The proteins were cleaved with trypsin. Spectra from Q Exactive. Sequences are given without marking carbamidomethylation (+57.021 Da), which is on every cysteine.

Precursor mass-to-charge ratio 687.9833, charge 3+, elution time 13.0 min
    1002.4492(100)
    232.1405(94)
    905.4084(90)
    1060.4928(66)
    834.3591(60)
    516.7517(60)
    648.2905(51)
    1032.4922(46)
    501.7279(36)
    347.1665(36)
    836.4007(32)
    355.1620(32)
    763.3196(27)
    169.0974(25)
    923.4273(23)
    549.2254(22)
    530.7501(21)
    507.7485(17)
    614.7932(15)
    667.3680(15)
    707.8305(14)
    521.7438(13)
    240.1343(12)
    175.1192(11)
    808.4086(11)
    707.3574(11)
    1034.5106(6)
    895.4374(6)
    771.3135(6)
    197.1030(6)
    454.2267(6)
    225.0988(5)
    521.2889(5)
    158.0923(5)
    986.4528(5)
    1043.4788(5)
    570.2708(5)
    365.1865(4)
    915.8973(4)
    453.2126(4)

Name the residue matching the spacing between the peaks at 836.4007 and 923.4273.
Observed difference: 87.0266. Matching residue: serine (S). Residue mass: 87.0320.

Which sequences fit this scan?
VQHRGEESHPAADVSDDGR (0.99)

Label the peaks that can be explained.
158.0923: y(1)-NH3+
169.0974: internal PA
175.1192: y(1)+
197.1030: internal SH-CO
225.0988: internal SH
232.1405: y(2)+
240.1343: internal PAA
347.1665: y(3)+
355.1620: internal PAAD
365.1865: b(3)+
453.2126: b(8)-H2O++
454.2267: internal PAADV
501.7279: y(10)++
521.2889: b(4)+
521.7438: b(9)-H2O++
530.7501: b(9)++
549.2254: y(5)+
570.2708: b(10)-H2O++
614.7932: b(11)++
648.2905: y(6)+
707.3574: b(6)+
707.8305: b(13)++
763.3196: y(7)+
808.4086: a(7)+
834.3591: y(8)+
836.4007: b(7)+
895.4374: a(8)+
915.8973: b(17)++
923.4273: b(8)+
1002.4492: y(10)+
1032.4922: a(9)+
1043.4788: b(9)-NH3+
1060.4928: b(9)+

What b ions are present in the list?
b3, b4, b6, b7, b8, b9, b11, b13 and b17.